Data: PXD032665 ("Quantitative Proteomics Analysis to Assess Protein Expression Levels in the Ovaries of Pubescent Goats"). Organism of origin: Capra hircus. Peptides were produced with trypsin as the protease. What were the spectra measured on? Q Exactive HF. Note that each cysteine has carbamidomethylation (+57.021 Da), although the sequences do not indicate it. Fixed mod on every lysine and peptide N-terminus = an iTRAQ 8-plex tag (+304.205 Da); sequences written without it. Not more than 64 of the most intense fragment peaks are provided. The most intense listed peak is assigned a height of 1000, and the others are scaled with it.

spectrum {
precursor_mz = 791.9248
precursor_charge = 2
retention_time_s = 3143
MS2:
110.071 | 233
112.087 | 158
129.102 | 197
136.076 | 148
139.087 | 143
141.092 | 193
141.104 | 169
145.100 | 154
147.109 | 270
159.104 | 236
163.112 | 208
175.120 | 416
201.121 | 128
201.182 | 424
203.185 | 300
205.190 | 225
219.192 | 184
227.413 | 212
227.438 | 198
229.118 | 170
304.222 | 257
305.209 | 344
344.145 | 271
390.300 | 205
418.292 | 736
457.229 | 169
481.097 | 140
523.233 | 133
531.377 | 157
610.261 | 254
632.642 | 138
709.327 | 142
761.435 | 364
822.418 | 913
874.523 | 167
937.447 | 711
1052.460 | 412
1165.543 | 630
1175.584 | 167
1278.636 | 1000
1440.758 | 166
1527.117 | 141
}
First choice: LLDDLVSCTSR (firm)
Modified residues: only the fixed ones | Precursor mass error: +0.7 ppm | Intensity explained: 50% | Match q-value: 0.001 | Source protein: CD93 molecule (CD93, A0A452DZ60) | Protein's organism: Capra hircus | Neutral mass: 1581.835 Da
Fragment annotation: immonium R-17 at 112.09, y1 at 175.12, LD internal at 229.12, LDD internal at 344.15, a1 at 390.30, b1 at 418.29, LDDL internal at 457.23, y4 at 523.23, b2 at 531.38, y5 at 610.26, y6 at 709.33, b4 at 761.44, y7 at 822.42, b5 at 874.52, y8 at 937.45, y9 at 1052.46, y10 at 1165.54